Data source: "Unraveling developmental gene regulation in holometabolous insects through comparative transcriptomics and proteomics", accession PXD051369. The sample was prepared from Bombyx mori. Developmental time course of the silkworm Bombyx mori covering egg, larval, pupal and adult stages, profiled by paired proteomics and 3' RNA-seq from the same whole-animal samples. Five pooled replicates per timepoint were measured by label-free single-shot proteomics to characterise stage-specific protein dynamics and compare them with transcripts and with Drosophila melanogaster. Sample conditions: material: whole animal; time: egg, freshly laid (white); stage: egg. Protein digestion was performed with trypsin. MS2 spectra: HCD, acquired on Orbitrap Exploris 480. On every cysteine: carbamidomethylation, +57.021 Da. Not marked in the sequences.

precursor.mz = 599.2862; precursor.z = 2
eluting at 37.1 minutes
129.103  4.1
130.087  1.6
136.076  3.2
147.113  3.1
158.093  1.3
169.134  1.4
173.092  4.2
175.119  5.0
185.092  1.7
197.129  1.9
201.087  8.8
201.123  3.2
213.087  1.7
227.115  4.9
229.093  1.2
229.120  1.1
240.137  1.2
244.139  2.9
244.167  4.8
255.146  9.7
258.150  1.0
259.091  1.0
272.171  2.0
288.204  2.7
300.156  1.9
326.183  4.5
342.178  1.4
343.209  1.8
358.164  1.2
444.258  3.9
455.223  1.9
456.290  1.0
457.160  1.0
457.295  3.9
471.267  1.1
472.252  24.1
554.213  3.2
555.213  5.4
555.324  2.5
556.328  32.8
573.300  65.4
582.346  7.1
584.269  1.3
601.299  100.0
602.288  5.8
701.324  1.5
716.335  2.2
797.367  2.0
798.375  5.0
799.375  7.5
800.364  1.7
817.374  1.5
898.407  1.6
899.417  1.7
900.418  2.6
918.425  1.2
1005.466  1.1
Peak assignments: 147.11: y_1 +K; 244.17: y_2 +P; 797.37: y_7; 898.41: y_8 +T; 201.09: b_2 +AE; 300.16: b_3 +V; 129.10: y_1-H2O; 130.09: y_1-NH3; 173.09: a_2; 899.42: y_8+i
Candidate: AEVTPPEDDPK - 90%
Modifications: none
Chemical formula: C51H80N12O21
Intensity explained: 9%
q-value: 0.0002
Protein's organism: Bombyx mori
Precursor neutral mass: 1196.558 Da
Order not fixed by the main ion series: A1-E2, P5-D9